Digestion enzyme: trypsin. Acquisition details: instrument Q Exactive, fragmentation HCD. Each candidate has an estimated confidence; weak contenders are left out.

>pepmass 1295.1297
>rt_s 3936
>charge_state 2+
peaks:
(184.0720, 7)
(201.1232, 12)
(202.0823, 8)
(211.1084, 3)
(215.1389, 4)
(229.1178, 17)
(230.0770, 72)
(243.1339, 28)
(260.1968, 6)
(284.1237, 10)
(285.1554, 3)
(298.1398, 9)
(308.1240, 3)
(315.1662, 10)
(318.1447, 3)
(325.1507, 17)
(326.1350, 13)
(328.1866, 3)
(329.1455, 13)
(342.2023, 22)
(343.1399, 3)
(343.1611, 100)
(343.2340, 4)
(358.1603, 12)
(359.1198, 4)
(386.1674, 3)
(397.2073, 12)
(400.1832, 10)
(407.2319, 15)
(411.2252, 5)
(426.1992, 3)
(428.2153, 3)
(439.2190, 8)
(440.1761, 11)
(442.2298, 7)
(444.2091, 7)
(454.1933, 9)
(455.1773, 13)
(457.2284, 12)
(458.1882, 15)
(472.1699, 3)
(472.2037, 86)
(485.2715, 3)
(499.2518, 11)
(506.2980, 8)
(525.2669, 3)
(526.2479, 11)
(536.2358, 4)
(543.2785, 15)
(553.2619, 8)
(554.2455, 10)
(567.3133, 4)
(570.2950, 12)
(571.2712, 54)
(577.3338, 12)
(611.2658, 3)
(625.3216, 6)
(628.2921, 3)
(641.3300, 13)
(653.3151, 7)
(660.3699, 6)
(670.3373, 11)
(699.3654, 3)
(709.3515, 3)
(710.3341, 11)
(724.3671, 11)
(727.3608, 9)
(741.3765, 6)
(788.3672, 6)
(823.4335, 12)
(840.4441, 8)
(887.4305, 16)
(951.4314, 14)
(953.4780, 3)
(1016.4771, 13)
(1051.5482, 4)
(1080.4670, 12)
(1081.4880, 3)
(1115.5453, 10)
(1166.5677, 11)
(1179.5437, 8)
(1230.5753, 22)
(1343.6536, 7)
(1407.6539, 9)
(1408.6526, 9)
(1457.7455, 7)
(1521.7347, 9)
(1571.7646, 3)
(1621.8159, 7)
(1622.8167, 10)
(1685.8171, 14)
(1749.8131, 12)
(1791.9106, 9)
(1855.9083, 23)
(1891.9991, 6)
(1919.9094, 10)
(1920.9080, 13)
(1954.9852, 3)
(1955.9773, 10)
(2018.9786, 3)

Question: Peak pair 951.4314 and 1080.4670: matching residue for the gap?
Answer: Delta = 129.0356; match: glutamate (E) (residue mass 129.0426).

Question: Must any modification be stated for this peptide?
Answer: Yes. The peptide carries the following: oxidation on M17 and oxidation on M20.

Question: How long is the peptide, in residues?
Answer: Length: 22 residues.

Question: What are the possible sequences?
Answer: NDIEVVGINDLIDVEYM[Oxidation]AYM[Oxidation]LK, firm, 99%

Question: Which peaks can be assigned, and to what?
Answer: {"b3": 343.1611, "b4": 472.2037, "b2": 230.0770, "b5": 571.2712, "internal-IE": 243.1339, "y16-CH4SO": 1855.9083, "y10-CH4SO": 1230.5753, "internal-IEV": 342.2023, "b3-H2O": 325.1507, "internal-DI": 229.1178, "y7-CH4SO": 887.4305, "y3": 407.2319, "a5": 543.2785, "y7": 951.4314, "y14-CH4SO": 1685.8171, "b4-NH3": 455.1773, "y16 iso1": 1920.9080, "y5": 641.3300, "b3-NH3": 326.1350, "y8-CH4SO": 1016.4771, "internal-DIE": 358.1603, "y4": 570.2950, "y5-CH4SO": 577.3338, "internal-DI-CO": 201.1232, "y14": 1749.8131, "y8": 1080.4670, "internal-DIEV": 457.2284, "b6": 670.3373, "b7-NH3": 710.3341, "y6-CH4SO": 724.3671, "a3": 315.1662, "internal-GIND": 400.1832, "y16": 1919.9094, "y19-NH3^2": 1115.5453, "b5-NH3": 554.2455, "b7": 727.3608, "y11 iso1": 1408.6526, "y11": 1407.6539, "b4-H2O": 454.1933, "b8": 840.4441, "b5-H2O": 553.2619, "y9": 1179.5437, "y4-CH4SO": 506.2980, "a2": 202.0823, "y11-CH4SO": 1343.6536, "b6-NH3": 653.3151, "a4": 444.2091, "y2": 260.1968, "y6": 788.3672, "y3-CH4SO": 343.2340, "internal-IE-CO": 215.1389, "y13-CH4SO": 1571.7646, "b7-H2O": 709.3515, "y17-CH4SO": 1954.9852, "y17": 2018.9786, "internal-GIN": 285.1554, "internal-EVV": 328.1866, "a7": 699.3654}

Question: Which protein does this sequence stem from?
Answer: Glyceraldehyde-3-phosphate dehydrogenase (gap, B6ENP0), residues 25 to 46.

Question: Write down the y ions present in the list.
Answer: y2, y3, y4, y5, y6, y7, y8, y9, y11, y14, y16 and y17.

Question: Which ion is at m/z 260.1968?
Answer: You are looking at y2 at m/z 260.1968, which corresponds to the last 2 residues (LK), charge 1+.